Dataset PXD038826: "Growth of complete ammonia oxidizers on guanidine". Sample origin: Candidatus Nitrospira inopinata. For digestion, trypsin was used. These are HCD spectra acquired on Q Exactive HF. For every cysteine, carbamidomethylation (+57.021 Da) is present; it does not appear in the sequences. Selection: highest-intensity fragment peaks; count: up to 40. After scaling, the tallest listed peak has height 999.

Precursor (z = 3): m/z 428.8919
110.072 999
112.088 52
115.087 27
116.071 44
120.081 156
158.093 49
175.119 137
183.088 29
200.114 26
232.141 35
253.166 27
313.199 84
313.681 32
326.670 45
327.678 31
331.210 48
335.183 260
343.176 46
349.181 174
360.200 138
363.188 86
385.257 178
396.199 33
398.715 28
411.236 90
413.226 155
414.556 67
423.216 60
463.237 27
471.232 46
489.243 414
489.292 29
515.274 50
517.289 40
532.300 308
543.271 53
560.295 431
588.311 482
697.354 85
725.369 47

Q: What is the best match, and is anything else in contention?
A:
* [Carbamyl]-RVNFHVENAR (strong, 90%)

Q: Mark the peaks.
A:
m/z 175.119: y1
m/z 360.200: y3
m/z 489.243: y4
m/z 588.311: y5
m/z 725.369: y6
m/z 363.188: y6++
m/z 200.114: b1
m/z 413.226: b3
m/z 560.295: b4
m/z 697.354: b5
m/z 349.181: b5++
m/z 398.715: b6++
m/z 463.237: b7++
m/z 158.093: y1-NH3
m/z 343.176: y3-NH3
m/z 471.232: y4-H2O
m/z 396.199: b3-NH3
m/z 532.300: a4
m/z 423.216: prec-NH3+++
m/z 110.072: Imm-H
m/z 112.088: Imm-R-NH3
m/z 120.081: Imm-F

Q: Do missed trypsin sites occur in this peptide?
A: Missed cleavage count: 1; located after R1.

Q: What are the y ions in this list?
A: y1, y3, y4, y5 and y6.

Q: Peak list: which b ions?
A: b1, b3, b4, b5, b6 and b7.